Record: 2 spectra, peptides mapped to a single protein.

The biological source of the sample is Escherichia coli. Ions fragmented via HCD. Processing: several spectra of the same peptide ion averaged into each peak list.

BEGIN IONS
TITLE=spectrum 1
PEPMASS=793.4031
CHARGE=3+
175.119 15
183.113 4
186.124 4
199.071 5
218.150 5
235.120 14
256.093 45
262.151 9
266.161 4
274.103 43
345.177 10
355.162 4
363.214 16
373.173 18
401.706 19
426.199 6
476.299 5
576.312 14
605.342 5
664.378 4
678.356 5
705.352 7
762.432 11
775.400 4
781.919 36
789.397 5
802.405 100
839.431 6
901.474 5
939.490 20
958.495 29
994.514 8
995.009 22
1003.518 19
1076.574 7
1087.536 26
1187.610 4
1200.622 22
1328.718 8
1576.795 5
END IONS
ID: GSEVQSLDPHKIEGVPESNISR
Reliability: 0.99
Other contenders: nothing close
Fragment ions: y1 = 175.119 | int. PH = 235.120 | b3-18 = 256.093 | y2 = 262.151 | int. HK = 266.161 | b3 = 274.103 | a4 = 345.177 | b4-18 = 355.162 | int. PHK = 363.214 | b4 = 373.173 | y7(2+) = 401.706 | int. PHKI = 476.299 | y5 = 576.312 | int. PHKIE = 605.342 | y6 = 705.352 | y14(2+) = 781.919 | y7 = 802.405 | y15(2+) = 839.431 | y8 = 901.474 | y17(2+) = 939.490 | y9 = 958.495 | y18-18(2+) = 994.514 | y18-17(2+) = 995.009 | y18(2+) = 1003.518 | y10 = 1087.536 | y11 = 1200.622 | y12 = 1328.718 | b15 = 1576.795

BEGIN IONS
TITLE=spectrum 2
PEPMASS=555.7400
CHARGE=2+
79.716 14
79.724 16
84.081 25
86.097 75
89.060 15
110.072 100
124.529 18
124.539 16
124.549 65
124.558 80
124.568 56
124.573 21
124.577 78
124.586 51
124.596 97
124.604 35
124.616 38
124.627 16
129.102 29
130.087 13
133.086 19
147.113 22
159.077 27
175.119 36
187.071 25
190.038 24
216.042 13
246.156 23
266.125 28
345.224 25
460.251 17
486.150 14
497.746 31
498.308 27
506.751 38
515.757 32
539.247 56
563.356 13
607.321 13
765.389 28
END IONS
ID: H(+79.97)QGTFDVAR
Reliability: 0.99
Other contenders: nothing close
Fragment ions: imm(H) = 110.072 | y1 = 175.119 | a1 = 190.038 | y2 = 246.156 | y3 = 345.224 | y4 = 460.251 | b4-18 = 486.150 | p-98(2+) = 506.751 | y5 = 607.321 | y7 = 765.389

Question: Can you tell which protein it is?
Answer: Periplasmic oligopeptide-binding protein OppA (oppA, P23843).

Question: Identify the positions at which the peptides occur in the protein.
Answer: GSEVQSLDPHKIEGVPESNISR (46-67), HQGTFDVAR (431-439).

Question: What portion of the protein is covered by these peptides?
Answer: They cover 6% of the protein, 31 of its 543 residues.